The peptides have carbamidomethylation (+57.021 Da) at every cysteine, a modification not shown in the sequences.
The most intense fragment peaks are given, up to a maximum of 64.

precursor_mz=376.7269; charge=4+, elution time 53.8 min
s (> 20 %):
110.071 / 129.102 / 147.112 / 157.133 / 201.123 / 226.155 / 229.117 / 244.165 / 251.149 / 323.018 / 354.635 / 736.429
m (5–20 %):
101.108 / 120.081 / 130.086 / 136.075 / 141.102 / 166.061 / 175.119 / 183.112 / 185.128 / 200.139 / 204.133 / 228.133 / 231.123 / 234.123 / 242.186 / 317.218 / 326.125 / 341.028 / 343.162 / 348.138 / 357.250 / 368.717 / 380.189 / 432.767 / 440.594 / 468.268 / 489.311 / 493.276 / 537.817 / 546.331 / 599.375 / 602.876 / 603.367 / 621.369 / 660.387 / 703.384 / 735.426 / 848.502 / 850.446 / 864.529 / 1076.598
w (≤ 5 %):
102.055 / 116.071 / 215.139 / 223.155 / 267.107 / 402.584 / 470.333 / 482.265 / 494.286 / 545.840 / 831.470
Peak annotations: {"y1+ +K": 147.11, "y2+ +P": 244.17, "y3+ +L": 357.25, "y4+ +I": 470.33, "y5+ +Q[Deamidated]": 599.38, "y6+ +H": 736.43, "y6++": 368.72, "y7+ +K": 864.53, "y7++": 432.77, "y8++ +L": 489.31, "y9++ +N": 546.33, "y10++ +L": 602.88, "y11++ +D": 660.39, "y11+++": 440.59, "b2+ +AL": 185.13, "y1-H2O+": 129.10, "y1-NH3+": 130.09, "y2-H2O+": 226.16, "y9-NH3++": 537.82, "a2+": 157.13, "internal DLN": 343.16, "internal HQ[Deamidated]IL": 493.28, "imm(K)": 101.11, "imm(H)": 110.07}
ID: ALDLNLKHQ[Deamidated]ILPK - 99%
Modifications: deamidation on Q9; Calculated monoisotopic mass: 1502.8821 Da; Precursor mass error: -2.4 ppm; Matched intensity: 48%; Backbone bonds with an ion: 11 of 12; Protein's organism: Homo sapiens; Order not shown by the fragments: A1-L2

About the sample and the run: The material is from Homo sapiens. Conditions of this sample: material: ejaculated spermatozoa. The peptides result from digestion with trypsin. These are HCD spectra.